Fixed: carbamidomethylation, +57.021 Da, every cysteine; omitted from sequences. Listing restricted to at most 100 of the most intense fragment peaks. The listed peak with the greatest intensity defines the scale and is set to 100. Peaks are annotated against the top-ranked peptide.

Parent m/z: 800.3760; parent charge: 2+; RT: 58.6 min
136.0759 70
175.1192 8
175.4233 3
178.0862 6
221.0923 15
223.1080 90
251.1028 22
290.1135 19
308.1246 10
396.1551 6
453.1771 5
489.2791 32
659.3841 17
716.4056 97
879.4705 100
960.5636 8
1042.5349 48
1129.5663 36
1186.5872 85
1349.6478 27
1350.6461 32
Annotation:
ion	m/z
y1	175.1192
y5	489.2791
y7	659.3841
y8	716.4056
y9	879.4705
y10	1042.5349
y11	1129.5663
y12	1186.5872
y13	1349.6478
b2	251.1028
b3-H2O	396.1551
b4-H2O	453.1771
a2	223.1080
internal-YG	221.0923
internal-YGS-H2O	290.1135
internal-YGS	308.1246
immonium Y	136.0759
y13 M+1	1350.6461
Best hit: SYYGSYYGGLGSGIR (very strong, 99%)
Chemical formula: C73H102N18O23; Calculated mass: 1598.7365 Da; Intensity explained: 98%; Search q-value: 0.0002; Protein: Keratin-associated protein 19-5 (Krtap19-5, O08632); Position in protein: 2-16; Species: Mus musculus; Neutral mass: 1598.737 Da

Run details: The sample material stems from Mus musculus. Proteins were subjected to digestion with trypsin. MS/MS acquired on Q Exactive.